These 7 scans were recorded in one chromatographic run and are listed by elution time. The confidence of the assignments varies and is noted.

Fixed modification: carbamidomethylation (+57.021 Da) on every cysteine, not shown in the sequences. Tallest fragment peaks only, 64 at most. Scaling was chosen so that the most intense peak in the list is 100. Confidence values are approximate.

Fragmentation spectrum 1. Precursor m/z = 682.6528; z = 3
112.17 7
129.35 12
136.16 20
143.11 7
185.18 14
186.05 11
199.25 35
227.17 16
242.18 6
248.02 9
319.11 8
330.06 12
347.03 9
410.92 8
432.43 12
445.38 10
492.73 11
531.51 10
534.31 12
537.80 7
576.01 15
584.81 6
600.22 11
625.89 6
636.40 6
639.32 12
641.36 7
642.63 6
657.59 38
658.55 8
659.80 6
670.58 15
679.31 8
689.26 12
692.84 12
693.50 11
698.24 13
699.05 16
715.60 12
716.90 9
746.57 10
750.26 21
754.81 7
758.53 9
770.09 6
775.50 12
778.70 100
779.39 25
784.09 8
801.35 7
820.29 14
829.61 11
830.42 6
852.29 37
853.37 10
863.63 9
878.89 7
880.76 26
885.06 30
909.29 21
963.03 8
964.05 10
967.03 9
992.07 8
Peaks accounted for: 778.70 = y14²⁺, 657.59 = y11²⁺, 852.29 = b17²⁺ or y15²⁺, 909.29 = y17²⁺, 750.26 = y13²⁺, 136.16 = immonium Y, 576.01 = y10²⁺, 692.84 = y12²⁺, 801.35 = y7, 878.89 = b18-H2O²⁺, 770.09 = y14-H2O²⁺
Ranking: {"GGNGGFGN[Deamidated]AYFTTSTNRAPR": "70%", "GGN[Deamidated]GGFGNAYFTTSTNRAPR": "10%", "GGNGGFGNAYFTTSTN[Deamidated]RAPR": "10%"}

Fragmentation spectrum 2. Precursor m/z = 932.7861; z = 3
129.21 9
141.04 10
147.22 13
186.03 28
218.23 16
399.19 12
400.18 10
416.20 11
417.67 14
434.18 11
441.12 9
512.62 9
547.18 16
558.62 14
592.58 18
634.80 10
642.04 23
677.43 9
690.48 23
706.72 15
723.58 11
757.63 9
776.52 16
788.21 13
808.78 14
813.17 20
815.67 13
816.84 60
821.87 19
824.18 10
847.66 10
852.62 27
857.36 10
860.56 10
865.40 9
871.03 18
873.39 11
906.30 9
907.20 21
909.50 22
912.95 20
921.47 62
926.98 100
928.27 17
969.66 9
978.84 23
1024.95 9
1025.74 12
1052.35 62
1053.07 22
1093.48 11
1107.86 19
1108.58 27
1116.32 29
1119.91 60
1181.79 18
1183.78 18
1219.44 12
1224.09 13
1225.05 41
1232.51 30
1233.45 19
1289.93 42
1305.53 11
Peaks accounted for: 926.98 = parent-H2O³⁺, 1052.35 = y18²⁺, 921.47 = y16²⁺, 1119.91 = b19²⁺, 1289.93 = b22²⁺, 1225.05 = b21-H2O²⁺ or b21-NH3²⁺, 1232.51 = y21²⁺, 186.03 = b2, 852.62 = y15²⁺, 978.84 = y17²⁺, 642.04 = y12²⁺, 592.58 = y11²⁺, 1183.78 = y11, 218.23 = y2, 547.18 = b9²⁺ or b5-H2O, 706.72 = y13²⁺, 558.62 = y5, 147.22 = y1, 873.39 = y8, 434.18 = b4, 1093.48 = b9, 416.20 = b4-H2O, 860.56 = b22³⁺
Ranking: {"ANFTMQ[Deamidated]FDHYEEVPRGEADKVIAK": "70%", "ANFTMQFDHYEEVPRGEADKVIAK via the M+1 peak": "10%"}

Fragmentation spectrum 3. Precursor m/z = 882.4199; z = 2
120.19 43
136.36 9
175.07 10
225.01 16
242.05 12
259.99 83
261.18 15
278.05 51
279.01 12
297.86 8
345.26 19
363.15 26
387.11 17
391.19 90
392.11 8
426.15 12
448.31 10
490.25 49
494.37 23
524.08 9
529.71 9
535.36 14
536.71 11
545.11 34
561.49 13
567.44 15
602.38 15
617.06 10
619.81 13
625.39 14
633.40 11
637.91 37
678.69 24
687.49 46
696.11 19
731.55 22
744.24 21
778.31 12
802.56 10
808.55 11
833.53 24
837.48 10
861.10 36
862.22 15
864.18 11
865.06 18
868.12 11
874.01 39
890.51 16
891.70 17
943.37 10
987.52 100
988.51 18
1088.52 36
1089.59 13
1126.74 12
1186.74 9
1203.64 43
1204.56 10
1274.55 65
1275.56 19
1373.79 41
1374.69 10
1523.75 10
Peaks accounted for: 987.52 = y8, 391.19 = b3, 259.99 = b2-H2O, 1274.55 = y11, 278.05 = b2, 490.25 = b4, 687.49 = y12²⁺, 1203.64 = y10, 120.19 = immonium F, 1373.79 = y12, 637.91 = y11²⁺, 1088.52 = y9, 545.11 = y9²⁺, 363.15 = a3, 833.53 = y6, 494.37 = y8²⁺, 1275.56 = y11 iso1, 696.11 = y5, 988.51 = y8 iso1, 890.51 = y7, 567.44 = y4, 602.38 = y10²⁺, 1089.59 = y9 iso1, 561.49 = b5, 808.55 = y14-H2O²⁺, 175.07 = y1, 1374.69 = y12 iso1, 1204.56 = y10 iso1, 392.11 = b3 iso1
Ranking: {"[Carbamyl]-SFIVADTPGHEQYTR": "90%"}
Error: -1.3 ppm; Cleavages seen: 11 of 14; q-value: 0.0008

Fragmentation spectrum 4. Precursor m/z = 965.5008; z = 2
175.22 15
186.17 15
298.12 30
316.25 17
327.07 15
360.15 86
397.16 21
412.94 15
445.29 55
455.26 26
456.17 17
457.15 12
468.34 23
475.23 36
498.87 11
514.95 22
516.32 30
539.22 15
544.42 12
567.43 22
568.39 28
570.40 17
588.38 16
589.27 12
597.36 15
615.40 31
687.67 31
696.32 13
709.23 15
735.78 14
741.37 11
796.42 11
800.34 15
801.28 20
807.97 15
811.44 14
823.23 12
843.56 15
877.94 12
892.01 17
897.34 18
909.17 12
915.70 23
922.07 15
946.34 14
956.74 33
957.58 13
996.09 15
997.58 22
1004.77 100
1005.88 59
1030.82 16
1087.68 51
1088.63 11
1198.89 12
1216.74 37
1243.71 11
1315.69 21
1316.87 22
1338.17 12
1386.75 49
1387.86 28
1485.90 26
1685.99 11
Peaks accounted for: 360.15 = y3, 445.29 = b4, 1087.68 = y10, 1386.75 = y13, 1216.74 = y11, 475.23 = y4, 956.74 = parent-H2O²⁺, 615.40 = b6, 687.67 = y6, 516.32 = a5, 298.12 = b3-H2O, 1387.86 = y13 iso1, 1485.90 = y14, 915.70 = y8, 997.58 = b10-H2O, 1315.69 = y12, 892.01 = y17²⁺, 570.40 = y5-H2O, 316.25 = b3, 588.38 = y5, 1030.82 = y9, 843.56 = b8, 800.34 = y7, 807.97 = y15²⁺, 597.36 = b6-H2O, 175.22 = y1, 696.32 = b7-H2O, 544.42 = b5, 1243.71 = b12, 1685.99 = y16, 1088.63 = y10 iso1
Ranking: {"FPAEVAVEGDDIVIN[Deamidated]GKR": "98%"}
Error: +1.4 ppm; Cleavages seen: 16 of 17; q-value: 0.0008

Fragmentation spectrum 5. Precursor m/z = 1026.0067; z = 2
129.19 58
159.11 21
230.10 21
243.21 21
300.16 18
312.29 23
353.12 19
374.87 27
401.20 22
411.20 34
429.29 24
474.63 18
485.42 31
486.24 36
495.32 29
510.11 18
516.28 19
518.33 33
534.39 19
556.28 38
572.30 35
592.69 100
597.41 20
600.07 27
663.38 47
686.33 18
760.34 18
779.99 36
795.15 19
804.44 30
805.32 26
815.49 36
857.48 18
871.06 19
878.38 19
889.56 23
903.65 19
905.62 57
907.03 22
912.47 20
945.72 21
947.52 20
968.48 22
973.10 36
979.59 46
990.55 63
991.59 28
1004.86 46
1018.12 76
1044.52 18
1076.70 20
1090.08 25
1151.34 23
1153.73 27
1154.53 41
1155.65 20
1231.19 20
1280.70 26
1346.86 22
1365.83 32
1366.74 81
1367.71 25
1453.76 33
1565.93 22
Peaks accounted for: 990.55 = y9, 129.19 = y1-H2O, 663.38 = y6, 486.24 = b4, 411.20 = b3-H2O, 1365.83 = y12, 495.32 = y4, 991.59 = y9 iso1, 1153.73 = y10, 429.29 = b3, 1565.93 = y14, 401.20 = a3, 243.21 = b2, 159.11 = immonium W, 1044.52 = b9-NH3, 686.33 = b6
Ranking: {"AK[Carbamyl]WGLSPDYPMVAPNYAK": "70%", "[Carbamyl]-AKWGLSPDYPMVAPNYAK": "15%"}

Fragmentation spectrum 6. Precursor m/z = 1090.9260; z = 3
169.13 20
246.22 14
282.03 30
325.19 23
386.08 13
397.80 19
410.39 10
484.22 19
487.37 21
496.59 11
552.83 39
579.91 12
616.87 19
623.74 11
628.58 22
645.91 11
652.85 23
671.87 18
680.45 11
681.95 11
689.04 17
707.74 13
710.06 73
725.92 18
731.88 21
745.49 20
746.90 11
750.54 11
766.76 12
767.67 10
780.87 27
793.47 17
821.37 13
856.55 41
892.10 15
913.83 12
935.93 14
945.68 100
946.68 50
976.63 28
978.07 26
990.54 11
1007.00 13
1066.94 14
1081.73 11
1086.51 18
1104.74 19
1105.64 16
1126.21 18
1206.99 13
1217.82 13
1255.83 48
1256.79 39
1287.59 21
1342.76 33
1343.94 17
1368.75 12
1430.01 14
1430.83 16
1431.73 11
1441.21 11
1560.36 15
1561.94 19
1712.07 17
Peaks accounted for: 945.68 = y8, 710.06 = b14²⁺, 946.68 = y8 iso1, 1255.83 = y12, 1256.79 = y12 iso1, 552.83 = b10²⁺, 1342.76 = y13, 976.63 = b9, 780.87 = b16²⁺, 628.58 = y12²⁺, 487.37 = y4, 169.13 = b2, 745.49 = b15²⁺, 484.22 = b5, 616.87 = b12²⁺, 1104.74 = b10, 671.87 = y13²⁺, 1343.94 = y13 iso1, 1105.64 = b10 iso1, 750.54 = b7
Ranking: {"PATTLHELIQAGADAAPALSSPGGVPLTFQALR": "99%"}
Error: +4.7 ppm; Cleavages seen: 13 of 32

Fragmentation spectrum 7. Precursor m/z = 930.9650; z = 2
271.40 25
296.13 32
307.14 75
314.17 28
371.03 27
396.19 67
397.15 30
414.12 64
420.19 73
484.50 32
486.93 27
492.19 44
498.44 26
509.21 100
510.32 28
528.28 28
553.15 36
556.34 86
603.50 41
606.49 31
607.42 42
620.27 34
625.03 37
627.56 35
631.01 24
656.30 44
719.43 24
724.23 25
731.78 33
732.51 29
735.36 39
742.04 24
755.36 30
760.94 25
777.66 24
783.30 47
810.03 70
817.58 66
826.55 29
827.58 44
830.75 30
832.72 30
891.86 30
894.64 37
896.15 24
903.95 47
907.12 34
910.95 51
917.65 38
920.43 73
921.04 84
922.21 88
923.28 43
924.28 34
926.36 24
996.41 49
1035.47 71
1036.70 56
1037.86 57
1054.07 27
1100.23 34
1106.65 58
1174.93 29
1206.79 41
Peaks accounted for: 509.21 = b5-H2O, 922.21 = parent-H2O²⁺, 307.14 = y2, 420.19 = y3, 1035.47 = y9, 414.12 = b4, 1106.65 = y10, 656.30 = b6, 603.50 = y11²⁺, 755.36 = b7, 832.72 = y15²⁺, 510.32 = b5-H2O iso1, 724.23 = y13²⁺, 719.43 = y6
Ranking: {"[Carbamyl]-GPDTIEVAGCVLSVLCK": "90%"}
Error: +1.8 ppm; Cleavages seen: 8 of 16; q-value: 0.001

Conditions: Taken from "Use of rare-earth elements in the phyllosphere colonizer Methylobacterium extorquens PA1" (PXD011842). Organism of origin: Methylorubrum extorquens PA1. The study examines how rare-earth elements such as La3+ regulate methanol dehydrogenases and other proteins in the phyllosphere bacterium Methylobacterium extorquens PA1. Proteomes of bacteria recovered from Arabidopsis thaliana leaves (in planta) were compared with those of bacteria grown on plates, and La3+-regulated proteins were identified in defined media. The sample: strain: PA1; material: bacterial cells. Proteins were digested with trypsin. Instrument and fragmentation method: Orbitrap Fusion, HCD. The fragment scans are low resolution (about ±0.5 m/z).